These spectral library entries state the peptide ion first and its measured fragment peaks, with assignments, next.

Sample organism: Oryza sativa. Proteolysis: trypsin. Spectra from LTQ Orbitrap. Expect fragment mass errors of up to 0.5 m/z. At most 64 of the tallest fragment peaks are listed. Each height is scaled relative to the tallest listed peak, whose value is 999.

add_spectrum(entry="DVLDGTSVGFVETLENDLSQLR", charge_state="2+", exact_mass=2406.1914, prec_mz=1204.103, mz=[503.27,616.25,745.33,751.21,770.31,845.34,955.40,973.33,974.36,975.50,982.88,1031.36,1040.22,1072.04,1087.63,1088.41,1090.38,1097.39,1177.63,1186.34,1188.45,1189.44,1299.51,1317.46,1318.44,1321.22,1397.20,1415.73,1416.61,1417.43,1433.52,1563.44,1620.53,1621.66,1676.14,1807.67,1904.64,1905.52,1991.76], intensity=[165,123,110,118,94,277,107,94,699,146,97,92,139,120,297,131,141,147,120,714,354,178,137,529,422,93,135,248,410,188,127,142,999,969,209,166,248,148,94], label=["y4","y5","","","","y7","","b10-H2O","y8","y8 isotope","y18(2+)","y19-H2O(2+)","y19(2+)","","y9","","b11","y20(2+)","","","y10","y10 isotope","y11-H2O","y11","y11 isotope","","","b14-H2O","y12","y12 isotope","b14","y13","y14","y14 isotope","","","b18","b18 isotope","b19"])
Match confidence: 0.99